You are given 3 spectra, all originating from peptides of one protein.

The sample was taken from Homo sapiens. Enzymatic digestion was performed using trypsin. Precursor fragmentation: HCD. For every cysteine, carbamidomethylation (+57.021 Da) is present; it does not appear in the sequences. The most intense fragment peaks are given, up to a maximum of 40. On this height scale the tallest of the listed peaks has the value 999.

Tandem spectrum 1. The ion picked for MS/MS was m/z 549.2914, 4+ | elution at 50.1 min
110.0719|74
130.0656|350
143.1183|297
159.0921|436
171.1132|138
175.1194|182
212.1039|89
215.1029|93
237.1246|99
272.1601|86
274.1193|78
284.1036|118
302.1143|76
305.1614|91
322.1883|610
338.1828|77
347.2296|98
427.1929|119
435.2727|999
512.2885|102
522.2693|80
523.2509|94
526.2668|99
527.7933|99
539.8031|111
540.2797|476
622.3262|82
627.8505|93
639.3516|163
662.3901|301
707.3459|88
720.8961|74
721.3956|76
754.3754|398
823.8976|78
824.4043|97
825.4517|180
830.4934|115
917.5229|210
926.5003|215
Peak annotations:
175.1194 y1 +R
322.1883 y2 +F
435.2727 y3 +L
830.4934 y7
917.5229 y8 +S
527.7933 y9²⁺ +H
627.8505 y11²⁺ +TV
720.8961 y12²⁺ +W
540.2797 b6
639.3516 b7 +V
754.3754 b8 +D
823.8976 b16²⁺
305.1614 y2-NH3
522.2693 b6-H2O
523.2509 b6-NH3
622.3262 b7-NH3
143.1183 int. AV-CO
171.1132 int. AV
212.1039 int. PN
215.1029 int. VD
274.1193 int. DW-CO
302.1143 int. DW
338.1828 int. TVH
427.1929 int. PNSGA
526.2668 int. PNSGAV
110.0719 imm. H
159.0921 imm. W
721.3956 y12²⁺ iso1
824.4043 b16²⁺ iso1
Likeliest peptide: IPNSGAVDWTVHSGPQLLFR (confident, 99%)

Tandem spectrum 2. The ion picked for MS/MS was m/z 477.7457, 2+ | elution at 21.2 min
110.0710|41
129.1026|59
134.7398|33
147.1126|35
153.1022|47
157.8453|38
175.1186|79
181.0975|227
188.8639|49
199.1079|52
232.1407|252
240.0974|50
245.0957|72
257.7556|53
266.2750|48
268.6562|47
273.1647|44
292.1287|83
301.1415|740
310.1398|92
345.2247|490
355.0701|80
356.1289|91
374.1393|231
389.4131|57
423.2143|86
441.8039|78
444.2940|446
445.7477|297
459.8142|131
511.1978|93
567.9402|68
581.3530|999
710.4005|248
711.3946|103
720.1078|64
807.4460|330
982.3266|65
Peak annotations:
175.1186 y1 +R
232.1407 y2 +G
345.2247 y3 +L
444.2940 y4 +V
581.3530 y5 +H
710.4005 y6 +E
807.4460 y7 +P
245.0957 b2 +M[Oxidation]P
374.1393 b3 +E
511.1978 b4 +H
181.0975 b2-CH4SO
310.1398 b3-CH4SO
356.1289 b3-H2O
445.7477 parent-CH4SO²⁺
110.0710 imm. H
Likeliest peptide: M[Oxidation]PEHVLGR (confident, 99%)

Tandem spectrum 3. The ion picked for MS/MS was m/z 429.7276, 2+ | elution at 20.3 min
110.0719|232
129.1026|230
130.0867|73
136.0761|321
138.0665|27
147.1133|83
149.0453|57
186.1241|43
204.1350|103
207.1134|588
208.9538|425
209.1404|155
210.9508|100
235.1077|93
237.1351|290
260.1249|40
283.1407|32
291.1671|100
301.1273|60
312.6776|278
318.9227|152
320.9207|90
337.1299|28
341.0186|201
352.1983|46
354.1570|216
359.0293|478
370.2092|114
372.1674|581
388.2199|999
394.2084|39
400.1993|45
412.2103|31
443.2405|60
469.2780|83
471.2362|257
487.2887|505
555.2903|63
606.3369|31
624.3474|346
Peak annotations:
147.1133 y1 +K
204.1350 y2 +G
291.1671 y3 +S
388.2199 y4 +P
487.2887 y5 +V
624.3474 y6 +H
312.6776 y6²⁺
394.2084 y7²⁺ +Y
235.1077 b2 +AY
372.1674 b3 +H
471.2362 b4 +V
129.1026 y1-H2O
130.0867 y1-NH3
186.1241 y2-H2O
370.2092 y4-H2O
469.2780 y5-H2O
606.3369 y6-H2O
354.1570 b3-H2O
207.1134 a2
443.2405 a4
209.1404 int. HV-CO
237.1351 int. HV
400.1993 int. YHV
110.0719 imm. H
136.0761 imm. Y
Likeliest peptide: AYHVPSGK (confident, 99%)

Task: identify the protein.
Dual specificity mitogen-activated protein kinase kinase 5 (MAP2K5, Q13163).

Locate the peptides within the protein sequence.
IPNSGAVDWTVHSGPQLLFR (23-42), AYHVPSGK (183-190), MPEHVLGR (255-262).

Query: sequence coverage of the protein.
Of 448 residues, they cover 36 (8%).